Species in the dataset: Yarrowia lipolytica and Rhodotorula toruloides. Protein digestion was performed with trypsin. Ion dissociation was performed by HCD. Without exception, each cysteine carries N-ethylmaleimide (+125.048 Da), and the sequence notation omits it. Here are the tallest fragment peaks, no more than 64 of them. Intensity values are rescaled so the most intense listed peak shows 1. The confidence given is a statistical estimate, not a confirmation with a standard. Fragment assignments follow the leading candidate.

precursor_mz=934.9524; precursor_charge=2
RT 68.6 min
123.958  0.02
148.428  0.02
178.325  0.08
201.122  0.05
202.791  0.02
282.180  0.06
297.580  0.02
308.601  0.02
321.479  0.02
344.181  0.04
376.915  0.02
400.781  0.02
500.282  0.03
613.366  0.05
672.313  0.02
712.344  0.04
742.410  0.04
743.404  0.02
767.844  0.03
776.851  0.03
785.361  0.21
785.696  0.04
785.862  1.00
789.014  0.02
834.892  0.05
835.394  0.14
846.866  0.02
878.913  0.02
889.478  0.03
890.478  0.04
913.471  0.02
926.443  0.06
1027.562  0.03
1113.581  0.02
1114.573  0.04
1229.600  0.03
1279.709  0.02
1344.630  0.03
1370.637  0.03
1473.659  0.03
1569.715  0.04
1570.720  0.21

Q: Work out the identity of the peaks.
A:
y(3) +PVE 344.181
y(4) +R 500.282
y(5) +L 613.366
y(6) +E 742.410
y(7) +F 889.478
y(11)^2 672.313
y(13) +PE 1569.715
y(13)^2 785.361
y(14)^2 +V 834.892
b(2) +LS 201.122
y(13)-17^2 776.851
b(3)-18 282.180
precursor-17^2 926.443

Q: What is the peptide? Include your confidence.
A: LSVPEDDSHFELRPVE (99%)

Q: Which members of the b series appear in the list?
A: b2.